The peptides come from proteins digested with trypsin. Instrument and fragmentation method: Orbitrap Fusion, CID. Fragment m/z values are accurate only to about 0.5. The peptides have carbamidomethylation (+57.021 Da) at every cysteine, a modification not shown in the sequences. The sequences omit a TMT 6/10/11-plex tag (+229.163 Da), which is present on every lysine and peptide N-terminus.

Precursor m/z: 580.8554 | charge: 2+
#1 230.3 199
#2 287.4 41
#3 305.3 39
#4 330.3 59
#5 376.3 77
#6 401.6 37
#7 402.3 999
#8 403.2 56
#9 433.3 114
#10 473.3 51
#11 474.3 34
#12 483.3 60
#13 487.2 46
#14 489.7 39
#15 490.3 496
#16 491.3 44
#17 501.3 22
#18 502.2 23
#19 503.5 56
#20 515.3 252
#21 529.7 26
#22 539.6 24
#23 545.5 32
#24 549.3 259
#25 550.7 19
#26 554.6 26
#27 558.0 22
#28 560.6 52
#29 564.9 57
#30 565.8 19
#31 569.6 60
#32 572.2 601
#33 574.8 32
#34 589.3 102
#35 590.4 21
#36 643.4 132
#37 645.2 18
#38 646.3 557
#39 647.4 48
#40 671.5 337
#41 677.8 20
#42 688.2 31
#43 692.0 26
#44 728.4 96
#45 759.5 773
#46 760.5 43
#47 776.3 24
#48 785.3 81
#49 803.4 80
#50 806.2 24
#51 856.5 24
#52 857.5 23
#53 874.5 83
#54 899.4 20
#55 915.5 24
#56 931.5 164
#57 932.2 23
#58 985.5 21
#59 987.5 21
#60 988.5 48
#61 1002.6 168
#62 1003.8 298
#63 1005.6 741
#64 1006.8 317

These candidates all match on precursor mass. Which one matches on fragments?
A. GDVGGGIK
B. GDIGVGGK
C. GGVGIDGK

Option B. b and y ion matches: 10 for A, 14 for B and 6 for C.

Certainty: 0.99
Fragment ions:
376.3 y1
433.3 y2
490.3 y3
589.3 y4
646.3 y5
759.5 y6
874.5 y7
402.3 b2
515.3 b3
671.5 b5
728.4 b6
785.3 b7
473.3 y3-NH3
856.5 y7-H2O
487.2 a3
643.4 a5
572.2 parent-H2O++
403.2 b2 isotope
491.3 y3 isotope
590.4 y4 isotope
647.4 y5 isotope
760.5 y6 isotope